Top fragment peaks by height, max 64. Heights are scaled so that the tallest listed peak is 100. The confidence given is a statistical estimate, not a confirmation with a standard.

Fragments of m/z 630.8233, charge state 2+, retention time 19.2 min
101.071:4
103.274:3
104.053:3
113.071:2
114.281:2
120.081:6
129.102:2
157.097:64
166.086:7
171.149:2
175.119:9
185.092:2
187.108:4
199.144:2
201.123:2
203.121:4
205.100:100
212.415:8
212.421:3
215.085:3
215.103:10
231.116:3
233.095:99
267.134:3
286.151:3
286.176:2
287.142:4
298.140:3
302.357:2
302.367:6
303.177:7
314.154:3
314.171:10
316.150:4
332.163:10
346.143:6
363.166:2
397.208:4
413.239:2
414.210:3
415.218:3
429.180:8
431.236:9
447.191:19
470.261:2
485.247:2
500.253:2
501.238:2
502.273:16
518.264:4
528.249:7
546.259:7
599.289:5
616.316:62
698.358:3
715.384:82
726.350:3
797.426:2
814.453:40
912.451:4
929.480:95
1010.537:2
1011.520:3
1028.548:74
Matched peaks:
ion	m/z
y1+ +R	175.119
y2+ +Q	303.177
y3+ +Q	431.236
y4+ +A	502.273
y5+ +N	616.316
y6+ +V	715.384
y7+ +V	814.453
y8+ +D	929.480
y9+ +V	1028.548
b2+ +TM	233.095
b3+ +V	332.163
b4+ +D	447.191
b5+ +V	546.259
y2-NH3+	286.151
y3-NH3+	414.210
y4-NH3+	485.247
y5-NH3+	599.289
y6-NH3+	698.358
y7-NH3+	797.426
y8-NH3+	912.451
y9-H2O+	1010.537
y9-NH3+	1011.520
b2-H2O+	215.085
b3-H2O+	314.154
b4-H2O+	429.180
b5-H2O+	528.249
a2+	205.100
a5+	518.264
internal VV-CO	171.149
internal VD-CO	187.108
internal VV	199.144
internal MV-CO	203.121
internal VD	215.103
internal MV	231.116
internal VDV	314.171
internal MVD	346.143
internal VDVV	413.239
imm Q	101.071
imm M	104.053
Putative IDs:
1. TMVDVVNAQQR, probability 99%
Modified residues: none
Monoisotopic mass: 1259.6292 Da
Precursor mass error: +2.2 ppm
Matched intensity: 84%
Bond coverage: 9 of 10
Order taken from the database: T1-M2

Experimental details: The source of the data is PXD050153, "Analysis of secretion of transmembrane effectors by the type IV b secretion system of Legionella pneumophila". Sample from Legionella pneumophila. enzyme=trypsin. Fragment spectra were generated by HCD and measured on Q Exactive.